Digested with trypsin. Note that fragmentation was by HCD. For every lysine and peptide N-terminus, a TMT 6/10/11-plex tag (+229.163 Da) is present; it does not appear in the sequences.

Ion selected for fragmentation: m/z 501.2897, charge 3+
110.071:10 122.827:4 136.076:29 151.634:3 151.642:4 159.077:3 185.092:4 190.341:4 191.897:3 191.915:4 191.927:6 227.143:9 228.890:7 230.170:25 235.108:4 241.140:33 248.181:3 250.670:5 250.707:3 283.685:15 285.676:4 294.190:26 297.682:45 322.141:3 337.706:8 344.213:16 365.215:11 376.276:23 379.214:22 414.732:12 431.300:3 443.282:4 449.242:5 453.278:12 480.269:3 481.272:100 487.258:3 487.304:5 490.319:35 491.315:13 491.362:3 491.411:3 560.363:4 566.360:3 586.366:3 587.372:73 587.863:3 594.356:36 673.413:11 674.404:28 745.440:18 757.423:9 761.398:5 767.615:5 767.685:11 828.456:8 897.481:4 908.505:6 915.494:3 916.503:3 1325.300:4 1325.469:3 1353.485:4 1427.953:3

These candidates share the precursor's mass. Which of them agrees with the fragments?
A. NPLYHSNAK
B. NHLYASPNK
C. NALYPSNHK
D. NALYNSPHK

Best fit: B

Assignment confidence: secure, 99%
Interpreted peaks: Imm-H 110.071, Imm-Y 136.076, internal-AS 159.077, internal-SP 185.092, cleaved tag 230.170, internal-YA 235.108, b2 2+ 241.140, y3-NH3 2+ 285.676, y3 2+ 294.190, b3 2+ 297.682, internal-YAS 322.141, y4 2+ 337.706, b1 344.213, y1 376.276, b4 2+ 379.214, b5 2+ 414.732, b6-H2O 2+ 449.242, a2 453.278, b2 481.272, y2 490.319, a3 566.360, y3 587.372, b3 594.356, y4 674.404, y5 745.440, b4 757.423, b5 828.456, b6-H2O 897.481, y6 908.505, b6 915.494, b6 13C 916.503